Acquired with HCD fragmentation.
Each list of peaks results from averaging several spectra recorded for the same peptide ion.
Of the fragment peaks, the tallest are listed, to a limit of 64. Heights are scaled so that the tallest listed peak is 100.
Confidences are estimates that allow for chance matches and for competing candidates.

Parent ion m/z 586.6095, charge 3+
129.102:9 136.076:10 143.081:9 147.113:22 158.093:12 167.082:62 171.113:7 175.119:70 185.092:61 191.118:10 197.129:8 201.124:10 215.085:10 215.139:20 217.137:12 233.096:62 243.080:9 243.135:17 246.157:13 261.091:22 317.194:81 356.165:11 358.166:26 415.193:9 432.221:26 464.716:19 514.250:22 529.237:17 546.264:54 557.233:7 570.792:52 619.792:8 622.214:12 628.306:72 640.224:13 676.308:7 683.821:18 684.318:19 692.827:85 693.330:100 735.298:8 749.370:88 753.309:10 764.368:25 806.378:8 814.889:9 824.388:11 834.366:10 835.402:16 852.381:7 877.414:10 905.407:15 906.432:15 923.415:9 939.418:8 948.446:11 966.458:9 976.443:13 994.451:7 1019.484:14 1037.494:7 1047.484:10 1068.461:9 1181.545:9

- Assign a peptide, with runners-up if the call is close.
  EMLEDLVAAAFNDAAR, carrying a sodium ion in place of a proton (+21.982 Da) at an undetermined site
Match confidence: 99%

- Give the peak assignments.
  175.119 -> y1 | 246.157 -> y2 | 317.194 -> y3 | 432.221 -> y4 | 546.264 -> y5 | 693.330 -> y6 | 764.368 -> y7 | 835.402 -> y8 | 628.306 -> y12^2 | 692.827 -> y13^2 | 749.370 -> y14^2 | 814.889 -> y15^2 | 261.091 -> b2 | 640.224 -> b5 | 753.309 -> b6 | 852.381 -> b7 | 923.415 -> b8 | 994.451 -> b9 | 158.093 -> y1-NH3 | 415.193 -> y4-NH3 | 529.237 -> y5-NH3 | 676.308 -> y6-NH3 | 619.792 -> y12-NH3^2 | 683.821 -> y13-H2O^2 | 684.318 -> y13-NH3^2 | 806.378 -> y15-NH3^2 | 243.080 -> b2-H2O | 356.165 -> b3-H2O | 622.214 -> b5-H2O | 735.298 -> b6-H2O | 834.366 -> b7-H2O | 905.407 -> b8-H2O | 976.443 -> b9-H2O | 1047.484 -> b10-H2O | 233.096 -> a2 | 824.388 -> a7 | 966.458 -> a9 | 143.081 -> AA internal | 171.113 -> VA internal | 215.139 -> LE-CO internal | 243.135 -> LE internal

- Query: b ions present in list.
  b2, b5, b6, b7, b8 and b9.

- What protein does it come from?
  Nucleoid-associated protein YbaB (ybaB, P0A8B5), residues 67 to 82.